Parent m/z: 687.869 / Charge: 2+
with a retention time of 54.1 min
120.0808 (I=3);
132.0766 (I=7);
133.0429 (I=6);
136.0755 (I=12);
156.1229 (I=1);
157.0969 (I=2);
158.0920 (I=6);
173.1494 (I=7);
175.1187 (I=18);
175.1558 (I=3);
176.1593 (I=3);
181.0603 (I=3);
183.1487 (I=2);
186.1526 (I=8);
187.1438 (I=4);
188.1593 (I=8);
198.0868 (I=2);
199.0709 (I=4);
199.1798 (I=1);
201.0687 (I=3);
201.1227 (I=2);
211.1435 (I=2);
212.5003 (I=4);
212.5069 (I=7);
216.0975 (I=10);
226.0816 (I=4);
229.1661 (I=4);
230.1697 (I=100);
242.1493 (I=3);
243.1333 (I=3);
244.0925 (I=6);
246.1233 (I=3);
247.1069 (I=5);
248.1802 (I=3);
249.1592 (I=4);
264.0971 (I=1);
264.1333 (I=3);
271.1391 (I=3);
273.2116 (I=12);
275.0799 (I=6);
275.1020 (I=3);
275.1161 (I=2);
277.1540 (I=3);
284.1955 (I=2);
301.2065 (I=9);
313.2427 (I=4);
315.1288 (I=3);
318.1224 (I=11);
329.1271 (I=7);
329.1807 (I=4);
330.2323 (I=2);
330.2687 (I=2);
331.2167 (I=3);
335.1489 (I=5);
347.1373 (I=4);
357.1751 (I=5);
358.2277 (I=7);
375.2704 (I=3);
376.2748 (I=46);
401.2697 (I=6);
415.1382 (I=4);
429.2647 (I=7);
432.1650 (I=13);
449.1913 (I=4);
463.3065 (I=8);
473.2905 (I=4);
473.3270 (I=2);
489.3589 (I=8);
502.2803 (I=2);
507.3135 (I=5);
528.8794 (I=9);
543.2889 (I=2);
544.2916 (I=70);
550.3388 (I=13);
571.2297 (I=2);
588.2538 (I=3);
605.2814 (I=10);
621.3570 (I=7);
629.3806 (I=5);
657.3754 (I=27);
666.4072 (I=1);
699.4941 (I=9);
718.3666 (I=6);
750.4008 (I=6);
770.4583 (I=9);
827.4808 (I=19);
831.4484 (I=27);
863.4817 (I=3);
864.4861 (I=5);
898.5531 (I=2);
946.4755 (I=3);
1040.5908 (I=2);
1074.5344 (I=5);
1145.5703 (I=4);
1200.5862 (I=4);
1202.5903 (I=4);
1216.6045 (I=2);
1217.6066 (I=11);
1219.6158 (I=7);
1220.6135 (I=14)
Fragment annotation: 175.1187 (y1+), 335.1489 (y2+), 449.1913 (y3+), 605.2814 (y5+), 718.3666 (y6+), 831.4484 (y7+), 946.4755 (y8+), 1074.5344 (y10+), 301.2065 (b1+), 358.2277 (b2+), 429.2647 (b3+), 544.2916 (b4+), 657.3754 (b5+), 770.4583 (b6+), 827.4808 (b7+), 1040.5908 (b9+), 158.0920 (y1-NH3+), 318.1224 (y2-NH3+), 432.1650 (y3-NH3+), 588.2538 (y5-NH3+), 273.2116 (a1+), 330.2323 (a2+), 401.2697 (a3+), 629.3806 (a5+), 244.0925 (internal GAD), 271.1391 (internal GVN), 284.1955 (internal IIG), 357.1751 (internal GADI), 133.0429 (imm. C(cam)), 230.1697 (whole tag)
Match: (tmt)-AGADIIGVNC(cam)R (99%)
Chemical formula: C54[13C]4H100N17[15N]O18S; Theoretical neutral mass: 1373.7288 Da; Protein: S-methylmethionine--homocysteine S-methyltransferase BHMT2 (Bhmt2, Q91WS4); Protein positions: 199-209; Neutral mass: 1373.723 Da

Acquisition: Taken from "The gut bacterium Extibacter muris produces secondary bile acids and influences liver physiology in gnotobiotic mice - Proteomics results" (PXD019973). organism=Mus musculus. Experimental condition: material: liver. The peptides come from proteins digested with trypsin. Spectrometer: Q Exactive HF.